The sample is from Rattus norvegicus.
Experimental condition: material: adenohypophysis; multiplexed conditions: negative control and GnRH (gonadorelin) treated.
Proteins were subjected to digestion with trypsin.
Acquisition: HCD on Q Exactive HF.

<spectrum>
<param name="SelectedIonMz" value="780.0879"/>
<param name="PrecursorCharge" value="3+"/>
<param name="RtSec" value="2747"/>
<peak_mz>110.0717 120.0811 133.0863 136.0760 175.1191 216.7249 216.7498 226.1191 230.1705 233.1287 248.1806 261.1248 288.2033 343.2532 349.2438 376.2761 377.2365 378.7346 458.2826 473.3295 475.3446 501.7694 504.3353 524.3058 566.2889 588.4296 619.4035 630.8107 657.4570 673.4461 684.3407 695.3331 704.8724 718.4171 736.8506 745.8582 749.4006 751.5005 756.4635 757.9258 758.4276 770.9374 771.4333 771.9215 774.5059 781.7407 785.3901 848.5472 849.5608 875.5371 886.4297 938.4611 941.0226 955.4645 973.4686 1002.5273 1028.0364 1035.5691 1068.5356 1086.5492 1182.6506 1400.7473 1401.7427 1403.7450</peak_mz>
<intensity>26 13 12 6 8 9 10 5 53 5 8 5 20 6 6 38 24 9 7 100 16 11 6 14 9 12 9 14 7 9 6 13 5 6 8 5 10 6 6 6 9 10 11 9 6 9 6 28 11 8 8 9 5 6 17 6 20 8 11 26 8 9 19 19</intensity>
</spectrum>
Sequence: [TMT6plex]-IIYHMDEEETPYLVK[TMT6plex] (99%)
Elemental formula: C102[13C]8H170N20[15N]2O31S; Theoretical neutral mass: 2337.2332 Da; Precursor error: +3.7 ppm; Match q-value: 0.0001; Source protein: Segment polarity protein dishevelled homolog DVL-1 (Dvl1, Q9WVB9); Position in protein: 6-20; Observed mass: 2337.242 Da
Peaks accounted for: imm(H) at 110.0717, imm(Y) at 136.0760, whole tag at 230.1705, b1 at 343.2532, y1 at 376.2761, b4(2+) at 378.7346, y2 at 475.3446, b6(2+) at 501.7694, b7(2+) at 566.2889, y3 at 588.4296, b3 at 619.4035, b8(2+) at 630.8107, b9(2+) at 695.3331, b10-H2O(2+) at 736.8506, b10(2+) at 745.8582, y4 at 751.5005, b4 at 756.4635, y5 at 848.5472, b6 at 1002.5273
Likely interfering peptide: [TMT6plex]-FFC[Carbamidomethyl]TTSIPK[TMT6plex], charge 2, m/z 779.94; its peaks: y2 at 473.3295, b2 at 524.3058, y4 at 673.4461, b3 at 684.3407, b4 at 785.3901, y6 at 875.5371, b5 at 886.4297, b6 at 973.4686, y7 at 1035.5691, b7 at 1086.5492